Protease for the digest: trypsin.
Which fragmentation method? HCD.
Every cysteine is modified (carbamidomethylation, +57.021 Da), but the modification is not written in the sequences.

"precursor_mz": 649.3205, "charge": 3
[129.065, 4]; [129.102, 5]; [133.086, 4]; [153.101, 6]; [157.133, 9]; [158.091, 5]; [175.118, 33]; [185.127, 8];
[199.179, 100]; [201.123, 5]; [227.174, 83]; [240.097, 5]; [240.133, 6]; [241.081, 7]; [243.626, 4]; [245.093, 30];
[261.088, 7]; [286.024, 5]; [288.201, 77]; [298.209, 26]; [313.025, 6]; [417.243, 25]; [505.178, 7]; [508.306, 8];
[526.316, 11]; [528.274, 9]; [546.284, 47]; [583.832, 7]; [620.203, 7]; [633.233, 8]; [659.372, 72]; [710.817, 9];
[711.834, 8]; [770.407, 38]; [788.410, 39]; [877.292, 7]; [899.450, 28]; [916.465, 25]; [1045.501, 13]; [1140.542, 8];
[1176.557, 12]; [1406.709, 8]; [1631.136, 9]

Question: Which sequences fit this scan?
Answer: LLALDPM(+15.99)MEQEIEEIR
Posterior probability: 95%
Not ruled out: none

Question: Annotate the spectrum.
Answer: 199.179: a_2, 227.174: b_2, 288.201: y_2, 659.372: y_5, 546.284: y_4, 788.410: y_6, 770.407: b_7, 175.118: y_1, 245.093: int PM(+15.99), 899.450: y_7-NH3, 298.209: b_3, 417.243: y_3, 916.465: y_7, 1045.501: y_8, 1176.557: y_9, 526.316: b_5, 157.133: int LA-CO, 528.274: y_4-H2O, 710.817: y_11^2+, 508.306: b_5-H2O, 1140.542: b_10-H2O, 633.233: int PM(+15.99)MEQ, 185.127: int LA, 505.178: int PM(+15.99)ME, 261.088: int ME, 158.091: y_1-NH3